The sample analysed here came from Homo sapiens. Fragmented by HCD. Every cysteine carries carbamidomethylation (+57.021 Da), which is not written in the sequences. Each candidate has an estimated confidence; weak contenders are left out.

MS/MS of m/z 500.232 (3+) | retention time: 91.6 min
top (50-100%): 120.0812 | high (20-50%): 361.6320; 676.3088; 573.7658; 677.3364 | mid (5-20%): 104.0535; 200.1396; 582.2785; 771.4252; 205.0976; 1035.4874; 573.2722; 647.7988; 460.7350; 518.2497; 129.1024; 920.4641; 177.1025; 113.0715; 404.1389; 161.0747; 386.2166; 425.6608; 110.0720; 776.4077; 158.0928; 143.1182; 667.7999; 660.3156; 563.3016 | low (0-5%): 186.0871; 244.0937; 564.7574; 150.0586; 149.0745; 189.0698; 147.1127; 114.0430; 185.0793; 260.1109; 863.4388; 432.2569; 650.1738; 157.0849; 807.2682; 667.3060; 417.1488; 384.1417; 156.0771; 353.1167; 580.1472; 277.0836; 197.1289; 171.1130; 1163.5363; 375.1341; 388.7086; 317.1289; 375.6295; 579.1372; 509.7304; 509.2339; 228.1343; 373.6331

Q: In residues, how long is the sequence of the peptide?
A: Number of residues: 13.

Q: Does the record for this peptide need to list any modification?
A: Modifications to report: none.

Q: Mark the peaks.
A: imm(M) at 104.0535, imm(F) at 120.0812, y1-H2O at 129.1024, y1 at 147.1127, internal GM-CO at 161.0747, a2 at 177.1025, internal GM at 189.0698, b2 at 205.0976, internal QD at 244.0937, internal GMQ at 317.1289, internal MQD at 375.1341, y6^2 at 388.7086, y3 at 432.2569, y8^2 at 460.7350, y9-NH3^2 at 509.7304, y9^2 at 518.2497, y4 at 563.3016, y10-H2O^2 at 573.2722, y10-NH3^2 at 573.7658, y10^2 at 582.2785, y11^2 at 647.7988, y5-NH3 at 660.3156, y12-H2O^2 at 667.3060, y12-NH3^2 at 667.7999, y12^2 at 676.3088, y5 at 677.3364, y6 at 776.4077, y7 at 863.4388, y8 at 920.4641, y9 at 1035.4874, y10 at 1163.5363

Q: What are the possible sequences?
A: FGMQDGSVNMREK [firm]